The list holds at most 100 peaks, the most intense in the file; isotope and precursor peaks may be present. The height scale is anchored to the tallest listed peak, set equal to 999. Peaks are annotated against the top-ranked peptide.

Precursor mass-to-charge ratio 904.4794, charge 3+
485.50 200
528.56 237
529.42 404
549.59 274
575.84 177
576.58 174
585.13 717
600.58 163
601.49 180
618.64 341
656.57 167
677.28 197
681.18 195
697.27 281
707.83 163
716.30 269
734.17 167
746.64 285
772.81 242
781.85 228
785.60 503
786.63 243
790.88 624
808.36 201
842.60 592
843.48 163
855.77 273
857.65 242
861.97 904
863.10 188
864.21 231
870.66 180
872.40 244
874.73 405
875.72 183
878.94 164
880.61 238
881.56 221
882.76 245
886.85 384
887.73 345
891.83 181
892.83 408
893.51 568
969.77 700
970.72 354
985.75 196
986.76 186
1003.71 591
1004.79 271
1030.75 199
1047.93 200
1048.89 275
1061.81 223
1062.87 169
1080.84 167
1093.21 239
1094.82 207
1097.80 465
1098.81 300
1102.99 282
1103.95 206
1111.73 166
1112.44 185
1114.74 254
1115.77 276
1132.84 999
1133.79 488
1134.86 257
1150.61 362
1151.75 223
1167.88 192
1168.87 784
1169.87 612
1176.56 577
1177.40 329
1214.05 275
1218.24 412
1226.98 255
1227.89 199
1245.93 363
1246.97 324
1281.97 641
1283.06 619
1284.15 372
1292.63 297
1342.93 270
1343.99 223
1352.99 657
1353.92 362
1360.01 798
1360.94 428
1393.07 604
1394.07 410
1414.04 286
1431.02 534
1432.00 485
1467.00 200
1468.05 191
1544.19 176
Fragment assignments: 618.64 = y5; 746.64 = y6 +K; 874.73 = y7 +Q; 1003.71 = y8 +E; 1132.84 = y9 +E; 1245.93 = y10 +L; 1360.01 = y11 +N; 1431.02 = y12 +A; 716.30 = y12 2+; 1544.19 = y13 +L; 772.81 = y13 2+; 808.36 = y14 2+ +A; 872.40 = y15 2+ +Q; 1214.05 = y21 2+; 528.56 = b4; 656.57 = b5 +Q; 785.60 = b6 +E; 969.77 = b8 +LA; 485.50 = b8 2+; 1097.80 = b9 +Q; 549.59 = b9 2+; 1168.87 = b10 +A; 585.13 = b10 2+; 1281.97 = b11 +L; 1352.99 = b12 +A; 677.28 = b12 2+; 1467.00 = b13 +N; 734.17 = b13 2+; 790.88 = b14 2+ +L; 1047.93 = b18 2+; 1111.73 = b19 2+ +Q; 1176.56 = b20 2+ +E; 1226.98 = b21 2+ +T; 600.58 = y5-H2O; 985.75 = y8-H2O; 1115.77 = y9-NH3; 1342.93 = y11-NH3; 781.85 = b14-H2O 2+; 1102.99 = b19-H2O 2+; 786.63 = b6 iso1; 875.72 = y7 iso1; 970.72 = b8 iso1; 1004.79 = y8 iso1; 1098.81 = b9 iso1; 1133.79 = y9 iso1; 1169.87 = b10 iso1; 1246.97 = y10 iso1; 1283.06 = b11 iso1; 1343.99 = y11-NH3 iso1; 1353.92 = b12 iso1; 1360.94 = y11 iso1; 1432.00 = y12 iso1; 1468.05 = b13 iso1
Interpretation: ERIEQELAQALANLEEQKQETLK
Confidence: 0.99
PTMs: none | Chemical formula: C115H195N33O42 | Calculated monoisotopic mass: 2710.4137 Da | Precursor error: +1.0 ppm | Explained intensity: 60% | Backbone bonds with an ion: 18 of 22 | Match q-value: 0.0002 | Observed mass: 2710.416 Da

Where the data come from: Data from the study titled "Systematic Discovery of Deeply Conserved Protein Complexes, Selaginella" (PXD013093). Origin (species): Selaginella moellendorffii. Co-fractionation mass spectrometry of a native protein extract from the spike moss Selaginella moellendorffii to discover conserved protein complexes. One extract from green tissue was separated by size exclusion chromatography and by a triple-column ion exchange series, and each fraction was analysed by LC-MS/MS. Experimental condition: run type: fraction series; material: green tissue; extract: native protein extract, size exclusion chromatography; fraction: SEC fraction 05. The protein sample was treated with trypsin for digestion. Measurements were performed with Orbitrap Fusion Lumos as the instrument. Fragment masses are of low resolution, good to about 0.5 m/z.